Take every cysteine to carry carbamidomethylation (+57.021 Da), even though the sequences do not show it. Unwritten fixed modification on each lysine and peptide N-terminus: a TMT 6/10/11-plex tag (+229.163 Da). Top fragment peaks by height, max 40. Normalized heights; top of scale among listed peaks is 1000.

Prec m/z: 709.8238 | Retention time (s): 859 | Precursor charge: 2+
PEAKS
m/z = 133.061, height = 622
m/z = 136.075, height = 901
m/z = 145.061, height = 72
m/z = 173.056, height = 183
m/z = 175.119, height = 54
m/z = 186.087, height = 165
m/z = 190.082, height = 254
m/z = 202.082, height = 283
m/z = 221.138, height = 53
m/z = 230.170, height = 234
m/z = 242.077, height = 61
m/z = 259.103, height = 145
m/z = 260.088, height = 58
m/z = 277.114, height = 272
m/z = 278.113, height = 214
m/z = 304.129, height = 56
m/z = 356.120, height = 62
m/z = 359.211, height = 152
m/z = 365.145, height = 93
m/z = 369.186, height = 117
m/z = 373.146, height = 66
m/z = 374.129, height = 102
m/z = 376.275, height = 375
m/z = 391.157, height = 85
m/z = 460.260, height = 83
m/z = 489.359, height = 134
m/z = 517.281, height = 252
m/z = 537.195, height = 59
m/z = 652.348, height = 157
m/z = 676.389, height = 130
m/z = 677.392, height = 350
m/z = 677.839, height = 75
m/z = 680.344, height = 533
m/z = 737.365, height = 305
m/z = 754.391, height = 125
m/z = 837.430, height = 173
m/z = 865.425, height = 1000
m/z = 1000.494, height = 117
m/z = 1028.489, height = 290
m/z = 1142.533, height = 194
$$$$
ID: ETGYGQYNSGN
Match confidence: 0.99
Also possible: n/a
PTMs: only the fixed ones
Molecular formula: C57[13C]4H88N15[15N]O23
Monoisotopic mass: 1417.6313 Da
Backbone bonds with an ion: 10 of 10
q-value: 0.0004
Observed mass: 1417.633 Da
Marked peaks:
  133.061 y1 +N
  190.082 y2 +G
  277.114 y3 +S
  391.157 y4 +N
  359.211 b1 +E
  460.260 b2 +T
  517.281 b3 +G
  680.344 b4 +Y
  737.365 b5 +G
  865.425 b6 +Q
  1028.489 b7 +Y
  1142.533 b8 +N
  173.056 y2-NH3
  259.103 y3-H2O
  260.088 y3-NH3
  373.146 y4-H2O
  374.129 y4-NH3
  537.195 y5-NH3
  652.348 a4
  837.430 a6
  1000.494 a7
  145.061 internal-SG
  186.087 internal-GQ
  202.082 internal-NS
  278.113 internal-YN
  365.145 internal-YNS
  136.075 immonium Y
  230.170 cleaved tag

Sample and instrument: The sample under study is from Oceanidesulfovibrio marinus. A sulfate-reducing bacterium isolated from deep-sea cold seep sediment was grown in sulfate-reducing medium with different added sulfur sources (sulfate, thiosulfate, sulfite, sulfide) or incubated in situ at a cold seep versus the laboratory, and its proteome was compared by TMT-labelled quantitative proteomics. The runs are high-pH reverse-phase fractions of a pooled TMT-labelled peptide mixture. Experimental condition: run type: fraction series; strain: CS1; material: cells. Peptides were produced with trypsin as the protease. Fragmentation was carried out by HCD, with Q Exactive Plus as the instrument.